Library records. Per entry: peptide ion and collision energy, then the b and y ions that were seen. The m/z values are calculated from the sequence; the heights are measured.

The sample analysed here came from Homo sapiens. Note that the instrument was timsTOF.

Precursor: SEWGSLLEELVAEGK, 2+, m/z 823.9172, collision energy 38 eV
(204.134, 180) = y2
(217.082, 114) = b2
(333.177, 445) = y3
(403.161, 317) = b3
(404.214, 548) = y4
(460.183, 201) = b4
(503.282, 110) = y5
(547.215, 119) = b5
(616.366, 190) = y6
(660.299, 331) = b6
(745.409, 404) = y7
(773.383, 260) = b7
(874.452, 583) = y8
(902.425, 73) = b8
(987.536, 999) = y9
(1031.468, 64) = b9
(1100.620, 63) = y10
(1144.552, 114) = b10
(1187.652, 384) = y11
(1243.620, 41) = b11
(1244.673, 118) = y12
(1314.658, 46) = b12
(1430.753, 45) = y13
(1443.700, 101) = b13

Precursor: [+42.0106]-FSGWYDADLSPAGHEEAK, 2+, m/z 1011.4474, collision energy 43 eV
(334.140, 519) = b3
(520.219, 802) = b4
(613.294, 590) = y5
(670.315, 999) = y6
(683.282, 551) = b5
(798.309, 307) = b6
(838.405, 425) = y8
(869.346, 370) = b7
(925.437, 488) = y9
(984.373, 834) = b8
(1038.521, 802) = y10
(1097.457, 606) = b9
(1153.548, 779) = y11
(1224.585, 480) = y12
(1339.612, 307) = y13

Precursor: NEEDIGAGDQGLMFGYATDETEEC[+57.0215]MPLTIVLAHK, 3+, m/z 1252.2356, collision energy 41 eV
(488.162, 779) = b4
(601.246, 999) = b5
(658.268, 919) = b6
(729.305, 390) = b7
(786.326, 599) = b8
(943.455, 440) = y16++
(991.630, 669) = y9
(993.979, 440) = y17++
(1029.498, 410) = y18++
(1199.517, 739) = b12
(1213.074, 739) = y21++

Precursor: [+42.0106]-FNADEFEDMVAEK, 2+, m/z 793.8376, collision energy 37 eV
(276.155, 470) = y2
(304.129, 779) = b2
(347.193, 395) = y3
(375.166, 349) = b3
(446.261, 302) = y4
(490.193, 534) = b4
(577.301, 418) = y5
(619.236, 819) = b5
(692.328, 180) = y6
(821.371, 459) = y7
(968.439, 203) = y8
(1010.374, 290) = b8
(1097.482, 999) = y9
(1141.414, 244) = b9
(1212.509, 226) = y10
(1283.546, 871) = y11
(1397.589, 232) = y12

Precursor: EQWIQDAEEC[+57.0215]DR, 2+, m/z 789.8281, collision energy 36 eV
(258.108, 999) = b2
(290.146, 604) = y2
(444.188, 862) = b3
(450.177, 384) = y3
(557.272, 977) = b4
(579.219, 247) = y4
(685.330, 933) = b5
(708.262, 631) = y5
(779.299, 401) = y6
(800.357, 456) = b6
(871.394, 626) = b7
(894.326, 434) = y7
(1000.437, 214) = b8
(1022.384, 675) = y8
(1135.468, 653) = y9
(1321.548, 346) = y10